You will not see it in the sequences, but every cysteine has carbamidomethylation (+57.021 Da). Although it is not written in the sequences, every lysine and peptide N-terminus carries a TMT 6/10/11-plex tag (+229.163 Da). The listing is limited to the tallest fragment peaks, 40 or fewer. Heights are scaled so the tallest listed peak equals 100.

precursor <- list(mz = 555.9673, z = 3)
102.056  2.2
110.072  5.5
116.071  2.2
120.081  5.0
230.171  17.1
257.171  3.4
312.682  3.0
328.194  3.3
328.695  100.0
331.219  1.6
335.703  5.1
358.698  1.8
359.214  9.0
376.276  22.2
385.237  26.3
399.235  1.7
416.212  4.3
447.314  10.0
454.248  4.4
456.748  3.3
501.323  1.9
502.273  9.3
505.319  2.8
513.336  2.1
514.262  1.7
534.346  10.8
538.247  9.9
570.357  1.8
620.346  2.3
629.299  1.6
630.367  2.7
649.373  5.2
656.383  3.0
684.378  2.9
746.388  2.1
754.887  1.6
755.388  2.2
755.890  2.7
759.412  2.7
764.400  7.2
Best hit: GTLEEMRDEK, 0.90
PTMs: only the fixed ones
Molecular formula: C64[13C]8H122N16[15N]2O24S
Calculated monoisotopic mass: 1664.8809 Da
Intensity explained: 19%
Bonds covered: 6 of 9
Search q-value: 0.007
Protein match: Myosin-4 (Myh4, Q5SX39)
Residues: 775-784
Protein's organism: Mus musculus
Residues the ladder does not order: G1-L3, M6-R7
Peaks accounted for:
102.056  2.2 (imm. E)
110.072  5.5 (unknown)
116.071  2.2 (unknown)
120.081  5.0 (unknown)
230.171  17.1 (whole tag)
257.171  3.4 (unknown)
312.682  3.0 (unknown)
328.194  3.3 (unknown)
328.695  100.0 (unknown)
331.219  1.6 (unknown)
335.703  5.1 (unknown)
358.698  1.8 (unknown)
359.214  9.0 (unknown)
376.276  22.2 (y1)
385.237  26.3 (unknown)
399.235  1.7 (unknown)
416.212  4.3 (unknown)
447.314  10.0 (unknown)
454.248  4.4 (y5^2+)
456.748  3.3 (unknown)
501.323  1.9 (b3)
502.273  9.3 (unknown)
505.319  2.8 (y2)
513.336  2.1 (unknown)
514.262  1.7 (unknown)
534.346  10.8 (unknown)
538.247  9.9 (unknown)
570.357  1.8 (unknown)
620.346  2.3 (y3)
629.299  1.6 (unknown)
630.367  2.7 (b4)
649.373  5.2 (unknown)
656.383  3.0 (unknown)
684.378  2.9 (unknown)
746.388  2.1 (unknown)
754.887  1.6 (unknown)
755.388  2.2 (unknown)
755.890  2.7 (unknown)
759.412  2.7 (b5)
764.400  7.2 (unknown)

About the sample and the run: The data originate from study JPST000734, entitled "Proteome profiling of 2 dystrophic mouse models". Biological source: Mus musculus. Sample conditions: strain: C57BL/6 background; material: tibialis anterior muscle; health: mixed: healthy and Duchenne muscular dystrophy models; time: 16 weeks of age; multiplexed genotypes: wild type, mdx, mdx52 (3 mice each); fraction: IEF fraction 44. The protease here was trypsin. These are HCD spectra acquired on Q Exactive.